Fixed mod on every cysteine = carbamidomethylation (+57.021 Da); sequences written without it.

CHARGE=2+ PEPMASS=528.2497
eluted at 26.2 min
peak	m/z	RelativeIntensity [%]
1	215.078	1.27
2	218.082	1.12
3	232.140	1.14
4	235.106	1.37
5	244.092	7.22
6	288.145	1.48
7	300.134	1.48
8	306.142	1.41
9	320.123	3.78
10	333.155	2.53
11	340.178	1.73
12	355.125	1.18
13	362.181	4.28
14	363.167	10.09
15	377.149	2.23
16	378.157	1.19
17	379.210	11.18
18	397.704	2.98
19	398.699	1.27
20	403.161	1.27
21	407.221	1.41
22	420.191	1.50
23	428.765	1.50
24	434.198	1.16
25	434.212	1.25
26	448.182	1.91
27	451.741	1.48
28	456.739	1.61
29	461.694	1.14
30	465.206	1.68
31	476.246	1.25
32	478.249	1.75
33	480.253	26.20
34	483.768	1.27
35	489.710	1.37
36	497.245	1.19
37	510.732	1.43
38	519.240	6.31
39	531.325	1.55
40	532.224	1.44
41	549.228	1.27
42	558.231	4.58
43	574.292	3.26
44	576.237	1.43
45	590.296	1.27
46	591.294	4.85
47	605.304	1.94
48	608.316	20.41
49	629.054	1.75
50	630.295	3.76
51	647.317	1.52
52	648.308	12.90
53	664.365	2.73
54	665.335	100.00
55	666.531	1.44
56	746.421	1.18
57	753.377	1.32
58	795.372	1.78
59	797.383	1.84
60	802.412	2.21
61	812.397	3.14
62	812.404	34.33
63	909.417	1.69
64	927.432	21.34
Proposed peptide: GADFGQTFGR
Confidence: 99%
Modifications: none
Elemental formula: C46H66N14O15
Precursor error: +1.6 ppm
Share of listed intensity explained: 77%
Bonds covered: 7 of 9
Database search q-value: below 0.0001
From protein: Outer membrane lipoprotein (CCNA_03806, A0A0H3CCK7)
Protein positions: 158-167
Species: Caulobacter vibrioides
Observed mass: 1054.485 Da
Ion assignments: y2 at 232.140, b3 at 244.092, internal-DFG at 320.123, internal-FGQ at 333.155, y3-NH3 at 362.181, y3 at 379.210, y7-H2O²⁺ at 397.704, b5 at 448.182, y4 at 480.253, precursor-H2O²⁺ at 519.240, b6-H2O at 558.231, b6 at 576.237, y5-NH3 at 591.294, y5 at 608.316, y6-NH3 at 648.308, y6 at 665.335, y7-NH3 at 795.372, y7 at 812.404, y8-H2O at 909.417, y8 at 927.432

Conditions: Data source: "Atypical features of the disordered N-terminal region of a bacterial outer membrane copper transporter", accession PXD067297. Biological source: Caulobacter vibrioides NA1000. The sample: strain: NA1000; medium: PYE. Proteolytic enzyme: trypsin. Spectra were acquired on timsTOF Pro.